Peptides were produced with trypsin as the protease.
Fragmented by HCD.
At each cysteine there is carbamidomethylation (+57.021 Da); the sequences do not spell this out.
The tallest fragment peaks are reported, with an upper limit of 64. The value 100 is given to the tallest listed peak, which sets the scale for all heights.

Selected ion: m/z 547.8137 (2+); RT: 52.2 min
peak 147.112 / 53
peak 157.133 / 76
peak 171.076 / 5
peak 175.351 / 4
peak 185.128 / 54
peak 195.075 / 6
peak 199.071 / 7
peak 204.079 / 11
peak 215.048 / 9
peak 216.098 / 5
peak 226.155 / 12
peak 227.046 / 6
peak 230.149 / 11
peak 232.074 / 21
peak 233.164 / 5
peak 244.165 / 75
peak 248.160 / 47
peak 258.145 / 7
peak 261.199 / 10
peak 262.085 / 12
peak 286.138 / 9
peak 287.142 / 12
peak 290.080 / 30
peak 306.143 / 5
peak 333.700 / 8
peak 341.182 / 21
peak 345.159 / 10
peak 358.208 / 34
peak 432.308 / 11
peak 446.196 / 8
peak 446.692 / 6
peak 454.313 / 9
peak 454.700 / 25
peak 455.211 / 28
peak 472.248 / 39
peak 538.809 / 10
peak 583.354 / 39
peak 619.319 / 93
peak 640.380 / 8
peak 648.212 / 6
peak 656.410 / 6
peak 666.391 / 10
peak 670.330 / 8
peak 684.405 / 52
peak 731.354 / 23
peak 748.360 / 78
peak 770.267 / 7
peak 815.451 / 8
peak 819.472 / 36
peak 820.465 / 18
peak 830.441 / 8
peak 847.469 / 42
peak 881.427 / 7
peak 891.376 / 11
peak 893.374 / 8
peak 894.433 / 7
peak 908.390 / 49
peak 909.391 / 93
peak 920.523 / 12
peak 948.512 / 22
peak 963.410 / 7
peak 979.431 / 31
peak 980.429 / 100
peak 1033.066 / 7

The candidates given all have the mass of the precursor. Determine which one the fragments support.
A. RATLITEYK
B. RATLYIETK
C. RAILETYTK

Answer C: RAILETYTK. Matching the b and y ions to the spectrum gives 3 for A, 4 for B and 7 for C.

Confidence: 0.99
Peaks accounted for: 147.11 = y1 | 230.15 = y2-H2O | 248.16 = y2 | 333.70 = b6-H2O²⁺ | 454.31 = b4 | 538.81 = p-H2O²⁺ | 583.35 = b5 | 656.41 = a6 | 666.39 = b6-H2O | 684.41 = b6 | 819.47 = a7 | 830.44 = b7-NH3 | 847.47 = b7 | 920.52 = a8 | 948.51 = b8
Likely interfering peptide: IACEFNNPK, charge 2, m/z 546.76; its peaks: 185.13 = b2 | 244.17 = y2 | 345.16 = b3 | 358.21 = y3 | 472.25 = y4 | 619.32 = y5 | 748.36 = y6 | 908.39 = y7 | 979.43 = y8